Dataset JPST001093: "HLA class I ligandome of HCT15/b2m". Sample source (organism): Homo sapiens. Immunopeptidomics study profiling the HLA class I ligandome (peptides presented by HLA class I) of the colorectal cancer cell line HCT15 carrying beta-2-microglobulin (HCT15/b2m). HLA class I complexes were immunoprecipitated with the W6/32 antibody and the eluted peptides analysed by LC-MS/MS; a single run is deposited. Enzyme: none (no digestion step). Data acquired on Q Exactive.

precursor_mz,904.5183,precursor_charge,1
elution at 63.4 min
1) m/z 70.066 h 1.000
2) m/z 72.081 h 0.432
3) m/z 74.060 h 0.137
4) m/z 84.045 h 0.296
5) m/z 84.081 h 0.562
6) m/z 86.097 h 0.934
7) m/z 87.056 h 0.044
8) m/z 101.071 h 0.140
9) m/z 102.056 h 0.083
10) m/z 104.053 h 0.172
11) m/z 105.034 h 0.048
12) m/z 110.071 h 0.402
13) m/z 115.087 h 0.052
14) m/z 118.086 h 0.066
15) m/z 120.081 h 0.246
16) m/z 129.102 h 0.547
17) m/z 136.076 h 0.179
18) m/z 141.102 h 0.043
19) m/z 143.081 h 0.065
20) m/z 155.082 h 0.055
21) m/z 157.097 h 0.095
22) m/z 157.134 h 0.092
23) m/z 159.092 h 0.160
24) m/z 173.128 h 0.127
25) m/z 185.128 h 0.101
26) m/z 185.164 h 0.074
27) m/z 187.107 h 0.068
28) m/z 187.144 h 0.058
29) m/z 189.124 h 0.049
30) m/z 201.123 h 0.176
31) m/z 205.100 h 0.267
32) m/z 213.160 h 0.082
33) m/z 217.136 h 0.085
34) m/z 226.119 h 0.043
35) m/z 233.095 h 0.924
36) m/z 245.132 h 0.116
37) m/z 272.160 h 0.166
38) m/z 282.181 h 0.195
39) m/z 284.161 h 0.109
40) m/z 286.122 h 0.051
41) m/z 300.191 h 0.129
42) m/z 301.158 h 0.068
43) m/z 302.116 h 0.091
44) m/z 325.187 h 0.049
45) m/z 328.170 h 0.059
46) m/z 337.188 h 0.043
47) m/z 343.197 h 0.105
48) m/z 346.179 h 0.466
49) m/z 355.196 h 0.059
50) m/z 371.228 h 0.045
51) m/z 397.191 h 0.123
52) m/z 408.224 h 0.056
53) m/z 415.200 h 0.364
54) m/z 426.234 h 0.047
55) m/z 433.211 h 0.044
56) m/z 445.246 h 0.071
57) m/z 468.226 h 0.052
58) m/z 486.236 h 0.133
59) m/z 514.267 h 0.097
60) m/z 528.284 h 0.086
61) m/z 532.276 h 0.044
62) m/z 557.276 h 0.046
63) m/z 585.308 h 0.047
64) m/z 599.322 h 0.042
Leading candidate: TMIVSLAAV, probability 98%
PTMs: none
Theoretical neutral mass: 903.5099 Da
Precursor error: +1.2 ppm
Matched intensity: 39%
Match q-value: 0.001
Taxon: Homo sapiens
Order taken from the database: T1-M2, L6-A7
Annotation: {"imm(L/I)": 86.097, "b2": 233.095, "b3": 346.179, "imm(V)": 72.081, "a2": 205.100, "IVS-H2O internal": 282.181, "imm(M)": 104.053, "SLA internal": 272.160, "a1": 74.060, "IVS internal": 300.191, "SLAA internal": 343.197, "b5-H2O": 514.267, "b4": 445.246, "y1": 118.086, "y2": 189.124, "VSLA internal": 371.228, "b5": 532.276}